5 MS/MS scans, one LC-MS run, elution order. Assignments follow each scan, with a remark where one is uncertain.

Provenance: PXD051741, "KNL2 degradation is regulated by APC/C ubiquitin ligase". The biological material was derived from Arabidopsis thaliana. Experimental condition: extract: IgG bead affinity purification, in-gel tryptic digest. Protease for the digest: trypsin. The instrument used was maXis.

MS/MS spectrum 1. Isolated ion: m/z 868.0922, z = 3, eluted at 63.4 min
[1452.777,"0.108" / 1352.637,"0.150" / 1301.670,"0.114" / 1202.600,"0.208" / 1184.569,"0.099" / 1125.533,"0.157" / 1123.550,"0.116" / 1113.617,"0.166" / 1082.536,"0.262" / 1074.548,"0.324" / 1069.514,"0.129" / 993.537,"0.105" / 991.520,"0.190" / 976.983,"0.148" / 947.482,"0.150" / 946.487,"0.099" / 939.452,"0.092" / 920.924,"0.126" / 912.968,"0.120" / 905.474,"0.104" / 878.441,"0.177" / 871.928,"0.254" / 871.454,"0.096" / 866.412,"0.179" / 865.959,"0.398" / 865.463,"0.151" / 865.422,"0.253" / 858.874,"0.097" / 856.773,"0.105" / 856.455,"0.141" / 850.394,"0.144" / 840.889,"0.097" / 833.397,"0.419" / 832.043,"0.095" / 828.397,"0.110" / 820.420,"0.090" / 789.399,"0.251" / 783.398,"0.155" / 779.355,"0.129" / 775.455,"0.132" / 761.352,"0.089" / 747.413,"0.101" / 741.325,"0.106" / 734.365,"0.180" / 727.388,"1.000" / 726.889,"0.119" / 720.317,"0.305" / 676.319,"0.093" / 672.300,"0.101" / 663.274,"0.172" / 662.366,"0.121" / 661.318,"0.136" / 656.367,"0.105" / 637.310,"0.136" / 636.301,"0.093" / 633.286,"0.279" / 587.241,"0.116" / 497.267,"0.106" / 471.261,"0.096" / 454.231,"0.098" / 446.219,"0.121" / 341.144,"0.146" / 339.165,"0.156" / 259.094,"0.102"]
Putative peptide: (ac)-SINPDEAVAYGAAVQGAILSGEGNEK
P(correct): 35%
Fragment matches:
[1452.777,"0.108" ? / 1352.637,"0.150" ? / 1301.670,"0.114" y13+ / 1202.600,"0.208" y12+ / 1184.569,"0.099" ? / 1125.533,"0.157" ? / 1123.550,"0.116" y23++ / 1113.617,"0.166" ? / 1082.536,"0.262" ? / 1074.548,"0.324" y11+ / 1069.514,"0.129" ? / 993.537,"0.105" ? / 991.520,"0.190" ? / 976.983,"0.148" ? / 947.482,"0.150" ? / 946.487,"0.099" y9+ / 939.452,"0.092" b9+ / 920.924,"0.126" ? / 912.968,"0.120" ? / 905.474,"0.104" ? / 878.441,"0.177" ? / 871.928,"0.254" ? / 871.454,"0.096" ? / 866.412,"0.179" ? / 865.959,"0.398" ? / 865.463,"0.151" ? / 865.422,"0.253" ? / 858.874,"0.097" ? / 856.773,"0.105" ? / 856.455,"0.141" ? / 850.394,"0.144" b8-H2O+ / 840.889,"0.097" ? / 833.397,"0.419" y8+ / 832.043,"0.095" ? / 828.397,"0.110" ? / 820.420,"0.090" ? / 789.399,"0.251" ? / 783.398,"0.155" ? / 779.355,"0.129" ? / 775.455,"0.132" ? / 761.352,"0.089" ? / 747.413,"0.101" ? / 741.325,"0.106" ? / 734.365,"0.180" ? / 727.388,"1.000" ? / 726.889,"0.119" ? / 720.317,"0.305" y7+ / 676.319,"0.093" ? / 672.300,"0.101" ? / 663.274,"0.172" ? / 662.366,"0.121" ? / 661.318,"0.136" ? / 656.367,"0.105" ? / 637.310,"0.136" ? / 636.301,"0.093" ? / 633.286,"0.279" y6+ / 587.241,"0.116" ? / 497.267,"0.106" ? / 471.261,"0.096" ? / 454.231,"0.098" b4+ / 446.219,"0.121" ? / 341.144,"0.146" ? / 339.165,"0.156" b3-H2O+ / 259.094,"0.102" ?]

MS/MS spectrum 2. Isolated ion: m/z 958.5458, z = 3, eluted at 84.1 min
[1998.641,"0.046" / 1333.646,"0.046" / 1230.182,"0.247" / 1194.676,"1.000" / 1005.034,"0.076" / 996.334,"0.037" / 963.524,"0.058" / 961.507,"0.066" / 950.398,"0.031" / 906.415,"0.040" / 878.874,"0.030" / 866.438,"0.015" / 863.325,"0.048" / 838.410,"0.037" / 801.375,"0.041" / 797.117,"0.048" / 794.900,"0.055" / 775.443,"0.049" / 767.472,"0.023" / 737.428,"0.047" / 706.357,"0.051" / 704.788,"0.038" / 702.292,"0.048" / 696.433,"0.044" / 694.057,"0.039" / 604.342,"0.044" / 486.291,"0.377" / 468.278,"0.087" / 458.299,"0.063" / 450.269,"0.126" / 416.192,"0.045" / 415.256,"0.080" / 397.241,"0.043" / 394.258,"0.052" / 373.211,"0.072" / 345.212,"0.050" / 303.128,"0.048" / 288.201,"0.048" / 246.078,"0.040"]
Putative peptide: STLLAPLAVDAVLSVIDPEKPEIVDLR
P(correct): 60%
Fragment matches:
[1998.641,"0.046" ? / 1333.646,"0.046" ? / 1230.182,"0.247" y23++ / 1194.676,"1.000" y22++ / 1005.034,"0.076" ? / 996.334,"0.037" ? / 963.524,"0.058" ? / 961.507,"0.066" ? / 950.398,"0.031" ? / 906.415,"0.040" ? / 878.874,"0.030" ? / 866.438,"0.015" ? / 863.325,"0.048" ? / 838.410,"0.037" ? / 801.375,"0.041" ? / 797.117,"0.048" ? / 794.900,"0.055" ? / 775.443,"0.049" ? / 767.472,"0.023" b8+ / 737.428,"0.047" ? / 706.357,"0.051" ? / 704.788,"0.038" ? / 702.292,"0.048" ? / 696.433,"0.044" b7+ / 694.057,"0.039" ? / 604.342,"0.044" ? / 486.291,"0.377" b5+ / 468.278,"0.087" b5-H2O+ / 458.299,"0.063" a5+ / 450.269,"0.126" ? / 416.192,"0.045" ? / 415.256,"0.080" b4+ / 397.241,"0.043" b4-H2O+ / 394.258,"0.052" ? / 373.211,"0.072" ? / 345.212,"0.050" ? / 303.128,"0.048" ? / 288.201,"0.048" y2+ / 246.078,"0.040" ?]

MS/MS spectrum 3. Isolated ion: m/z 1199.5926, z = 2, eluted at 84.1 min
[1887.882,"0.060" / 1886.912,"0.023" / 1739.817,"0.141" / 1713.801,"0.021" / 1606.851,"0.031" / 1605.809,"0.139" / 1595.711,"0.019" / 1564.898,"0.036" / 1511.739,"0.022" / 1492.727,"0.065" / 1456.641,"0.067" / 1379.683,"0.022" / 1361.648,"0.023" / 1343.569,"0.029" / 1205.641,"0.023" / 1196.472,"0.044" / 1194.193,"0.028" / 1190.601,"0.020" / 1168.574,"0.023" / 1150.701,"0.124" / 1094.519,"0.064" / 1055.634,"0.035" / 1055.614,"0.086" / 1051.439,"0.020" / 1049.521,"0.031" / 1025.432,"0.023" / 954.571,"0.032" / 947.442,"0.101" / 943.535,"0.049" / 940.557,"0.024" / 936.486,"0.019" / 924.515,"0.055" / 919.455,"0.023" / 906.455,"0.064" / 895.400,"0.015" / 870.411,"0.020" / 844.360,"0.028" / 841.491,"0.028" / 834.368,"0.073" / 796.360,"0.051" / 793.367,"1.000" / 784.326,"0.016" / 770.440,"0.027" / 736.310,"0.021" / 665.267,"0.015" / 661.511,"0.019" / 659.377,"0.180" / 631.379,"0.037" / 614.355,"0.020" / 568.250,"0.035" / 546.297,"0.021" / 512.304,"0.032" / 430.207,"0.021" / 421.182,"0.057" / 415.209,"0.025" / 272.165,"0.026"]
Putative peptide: VLDALFPSVLGGTC(triox)AIPGAFGC(cam)GK
P(correct): 35%
Fragment matches:
[1887.882,"0.060" ? / 1886.912,"0.023" y19+ / 1739.817,"0.141" y18+ / 1713.801,"0.021" ? / 1606.851,"0.031" ? / 1605.809,"0.139" b16+ / 1595.711,"0.019" ? / 1564.898,"0.036" ? / 1511.739,"0.022" ? / 1492.727,"0.065" b15+ / 1456.641,"0.067" y15+ / 1379.683,"0.022" ? / 1361.648,"0.023" ? / 1343.569,"0.029" y14+ / 1205.641,"0.023" ? / 1196.472,"0.044" ? / 1194.193,"0.028" ? / 1190.601,"0.020" precursor-H2O++ / 1168.574,"0.023" ? / 1150.701,"0.124" ? / 1094.519,"0.064" ? / 1055.634,"0.035" ? / 1055.614,"0.086" b10+ / 1051.439,"0.020" ? / 1049.521,"0.031" ? / 1025.432,"0.023" ? / 954.571,"0.032" ? / 947.442,"0.101" ? / 943.535,"0.049" ? / 940.557,"0.024" ? / 936.486,"0.019" ? / 924.515,"0.055" b9-H2O+ / 919.455,"0.023" ? / 906.455,"0.064" y9+ / 895.400,"0.015" ? / 870.411,"0.020" y18++ / 844.360,"0.028" ? / 841.491,"0.028" ? / 834.368,"0.073" ? / 796.360,"0.051" ? / 793.367,"1.000" y8+ / 784.326,"0.016" ? / 770.440,"0.027" ? / 736.310,"0.021" ? / 665.267,"0.015" ? / 661.511,"0.019" ? / 659.377,"0.180" b6+ / 631.379,"0.037" a6+ / 614.355,"0.020" ? / 568.250,"0.035" y5+ / 546.297,"0.021" ? / 512.304,"0.032" b5+ / 430.207,"0.021" internal PGAFG / 421.182,"0.057" y4+ / 415.209,"0.025" ? / 272.165,"0.026" ?]

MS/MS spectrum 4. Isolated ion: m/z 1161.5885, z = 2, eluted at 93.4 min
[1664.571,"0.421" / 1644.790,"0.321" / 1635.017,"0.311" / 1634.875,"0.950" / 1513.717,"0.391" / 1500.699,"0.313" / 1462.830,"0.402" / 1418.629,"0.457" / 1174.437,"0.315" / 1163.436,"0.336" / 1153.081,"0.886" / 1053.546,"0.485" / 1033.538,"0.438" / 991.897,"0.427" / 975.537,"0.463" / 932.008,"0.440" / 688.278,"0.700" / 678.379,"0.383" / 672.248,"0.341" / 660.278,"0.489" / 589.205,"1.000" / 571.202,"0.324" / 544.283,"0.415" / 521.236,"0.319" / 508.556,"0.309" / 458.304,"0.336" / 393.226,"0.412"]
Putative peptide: (ac)-SQDSEVGDGTTTVVLLAAEFLK
P(correct): 40%
Fragment matches:
[1664.571,"0.421" ? / 1644.790,"0.321" b16+ / 1635.017,"0.311" ? / 1634.875,"0.950" y16+ / 1513.717,"0.391" b15-H2O+ / 1500.699,"0.313" ? / 1462.830,"0.402" y14+ / 1418.629,"0.457" b14+ / 1174.437,"0.315" ? / 1163.436,"0.336" ? / 1153.081,"0.886" precursor-NH3++ / 1053.546,"0.485" ? / 1033.538,"0.438" ? / 991.897,"0.427" ? / 975.537,"0.463" y19++ / 932.008,"0.440" y18++ / 688.278,"0.700" b6+ / 678.379,"0.383" y6+ / 672.248,"0.341" ? / 660.278,"0.489" a6+ / 589.205,"1.000" b5+ / 571.202,"0.324" b5-H2O+ / 544.283,"0.415" ? / 521.236,"0.319" ? / 508.556,"0.309" ? / 458.304,"0.336" ? / 393.226,"0.412" ?]

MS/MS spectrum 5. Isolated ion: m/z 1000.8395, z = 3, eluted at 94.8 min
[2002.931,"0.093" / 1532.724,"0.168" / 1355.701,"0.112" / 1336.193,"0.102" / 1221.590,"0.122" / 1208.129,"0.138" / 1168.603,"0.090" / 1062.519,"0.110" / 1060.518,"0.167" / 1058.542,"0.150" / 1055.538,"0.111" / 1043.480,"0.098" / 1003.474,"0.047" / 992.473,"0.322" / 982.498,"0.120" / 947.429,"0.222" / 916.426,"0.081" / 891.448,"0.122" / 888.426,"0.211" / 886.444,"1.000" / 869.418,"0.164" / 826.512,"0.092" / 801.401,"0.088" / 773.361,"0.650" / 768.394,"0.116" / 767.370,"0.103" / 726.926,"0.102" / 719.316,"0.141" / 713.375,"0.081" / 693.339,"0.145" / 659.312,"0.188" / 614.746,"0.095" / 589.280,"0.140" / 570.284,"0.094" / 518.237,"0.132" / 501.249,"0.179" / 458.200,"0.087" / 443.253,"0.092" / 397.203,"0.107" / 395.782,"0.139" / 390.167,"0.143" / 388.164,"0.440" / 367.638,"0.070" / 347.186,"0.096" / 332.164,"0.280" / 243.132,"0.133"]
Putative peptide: SMIWNSDLIETLELENLLINASITMH
P(correct): 90%
Formula: C132H214N32O43S2; Cleavages seen: 12 of 25; Cleavage: one end was not made by the enzyme
Fragment matches:
[2002.931,"0.093" ? / 1532.724,"0.168" b13+ / 1355.701,"0.112" y12+ / 1336.193,"0.102" ? / 1221.590,"0.122" ? / 1208.129,"0.138" ? / 1168.603,"0.090" ? / 1062.519,"0.110" ? / 1060.518,"0.167" b9+ / 1058.542,"0.150" ? / 1055.538,"0.111" ? / 1043.480,"0.098" b9-NH3+ / 1003.474,"0.047" ? / 992.473,"0.322" ? / 982.498,"0.120" y9-NH3+ / 947.429,"0.222" b8+ / 916.426,"0.081" ? / 891.448,"0.122" ? / 888.426,"0.211" ? / 886.444,"1.000" y8+ / 869.418,"0.164" y8-NH3+ / 826.512,"0.092" ? / 801.401,"0.088" ? / 773.361,"0.650" y7+ / 768.394,"0.116" ? / 767.370,"0.103" ? / 726.926,"0.102" ? / 719.316,"0.141" b6+ / 713.375,"0.081" ? / 693.339,"0.145" ? / 659.312,"0.188" y6+ / 614.746,"0.095" ? / 589.280,"0.140" ? / 570.284,"0.094" ? / 518.237,"0.132" b4+ / 501.249,"0.179" y4+ / 458.200,"0.087" ? / 443.253,"0.092" ? / 397.203,"0.107" ? / 395.782,"0.139" ? / 390.167,"0.143" ? / 388.164,"0.440" y3+ / 367.638,"0.070" ? / 347.186,"0.096" ? / 332.164,"0.280" b3+ / 243.132,"0.133" internal IE]